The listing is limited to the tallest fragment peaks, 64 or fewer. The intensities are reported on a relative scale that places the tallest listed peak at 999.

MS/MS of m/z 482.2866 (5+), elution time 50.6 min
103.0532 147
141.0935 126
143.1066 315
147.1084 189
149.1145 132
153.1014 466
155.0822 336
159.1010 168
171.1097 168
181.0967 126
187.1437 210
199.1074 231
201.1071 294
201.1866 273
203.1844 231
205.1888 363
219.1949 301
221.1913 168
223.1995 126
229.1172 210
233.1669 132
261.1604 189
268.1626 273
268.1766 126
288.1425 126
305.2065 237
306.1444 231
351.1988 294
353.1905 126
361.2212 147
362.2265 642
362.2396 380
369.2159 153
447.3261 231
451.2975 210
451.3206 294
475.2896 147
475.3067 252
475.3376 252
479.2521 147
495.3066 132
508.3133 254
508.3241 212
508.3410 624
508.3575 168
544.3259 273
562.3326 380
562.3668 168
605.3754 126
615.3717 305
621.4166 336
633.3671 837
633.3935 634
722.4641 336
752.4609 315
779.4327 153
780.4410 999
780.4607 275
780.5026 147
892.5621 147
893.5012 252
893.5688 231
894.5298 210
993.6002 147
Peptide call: (+304.21)-GISAFLVPMPTPGLTLGK(+304.21)
Conf.: 90%
Runners-up: nothing close
Modified residues: an iTRAQ 8-plex tag on the N-terminus and an iTRAQ 8-plex tag on K18 | Monoisotopic mass: 2406.4170 Da | Mass error: -8.5 ppm | Explained intensity: 25% | Protein: short-chain acyl-CoA dehydrogenase (ACADS, A0ABI7YVI9) | Protein positions: 237-254 | Measured neutral mass: 2406.397 Da | Residues the ladder does not order: I2-A4, L6-P12, G13-L14
What each peak is: int(SAF) (306.1444), b1 (362.2396), int(TPGL) (369.2159), a2 (447.3261), y1 (451.3206), y2 (508.3410), b4-H2O (615.3717), y3 (621.4166), b4 (633.3935), y4 (722.4641), a5 (752.4609), b5 (780.4607), y6 (892.5621)

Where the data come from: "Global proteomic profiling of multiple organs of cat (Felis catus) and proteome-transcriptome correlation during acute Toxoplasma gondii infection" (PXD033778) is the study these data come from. Origin (species): Felis catus. Conditions of this sample: time: 7 days post-infection. The digest was prepared with trypsin. For these measurements the instrument was TripleTOF 5600.